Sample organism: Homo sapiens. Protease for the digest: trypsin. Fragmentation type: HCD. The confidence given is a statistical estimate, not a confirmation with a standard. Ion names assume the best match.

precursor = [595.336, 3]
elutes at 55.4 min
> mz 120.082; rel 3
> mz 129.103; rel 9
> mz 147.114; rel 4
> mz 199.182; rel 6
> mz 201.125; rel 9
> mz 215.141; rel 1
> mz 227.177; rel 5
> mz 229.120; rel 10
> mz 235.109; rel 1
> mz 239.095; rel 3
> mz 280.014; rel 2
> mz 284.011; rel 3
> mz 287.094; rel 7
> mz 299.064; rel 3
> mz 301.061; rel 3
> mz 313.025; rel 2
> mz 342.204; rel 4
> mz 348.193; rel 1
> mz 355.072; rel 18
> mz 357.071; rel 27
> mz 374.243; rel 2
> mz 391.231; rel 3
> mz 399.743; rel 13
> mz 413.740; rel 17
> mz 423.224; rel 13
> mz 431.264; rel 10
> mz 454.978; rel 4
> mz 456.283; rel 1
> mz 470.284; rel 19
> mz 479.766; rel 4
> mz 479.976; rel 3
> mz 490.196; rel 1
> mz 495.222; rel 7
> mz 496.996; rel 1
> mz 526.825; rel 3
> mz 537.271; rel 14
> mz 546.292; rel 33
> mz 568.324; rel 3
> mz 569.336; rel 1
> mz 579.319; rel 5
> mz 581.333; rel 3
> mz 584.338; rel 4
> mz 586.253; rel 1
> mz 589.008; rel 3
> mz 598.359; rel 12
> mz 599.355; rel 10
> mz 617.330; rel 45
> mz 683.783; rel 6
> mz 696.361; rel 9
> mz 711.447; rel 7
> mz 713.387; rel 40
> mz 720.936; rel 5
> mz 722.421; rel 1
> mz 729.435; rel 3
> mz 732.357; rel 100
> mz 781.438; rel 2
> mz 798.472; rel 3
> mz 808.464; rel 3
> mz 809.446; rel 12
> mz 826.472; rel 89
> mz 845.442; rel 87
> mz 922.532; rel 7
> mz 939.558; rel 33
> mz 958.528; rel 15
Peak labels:
147.114	y1+
374.243	y3+
431.264	y4+
546.292	y5+
617.330	y6+
732.357	y7+
845.442	y8+
423.224	y8++
958.528	y9+
479.766	y9++
229.120	b2+
713.387	b6+
826.472	b7+
413.740	b7++
939.558	b8+
470.284	b8++
526.825	b9++
584.338	b10++
129.103	y1-H2O+
581.333	b5-H2O+
696.361	b6-NH3+
348.193	b6-H2O++
808.464	b7-H2O+
809.446	b7-NH3+
922.532	b8-NH3+
201.125	a2+
798.472	a7+
199.182	internal-IL-CO
227.177	internal-IL
342.204	internal-LLD
Sequence: DLKLENILLDAN[Deamidated]GNIK
Estimated probability: 0.99
Backbone bonds with an ion: 10 of 15
Source protein: NUAK family SNF1-like kinase 2 (NUAK2, Q9H093)
Protein's organism: Homo sapiens
Precursor neutral mass: 1782.986 Da
Residues the ladder does not order: D1-L2, K3-N6, N14-I15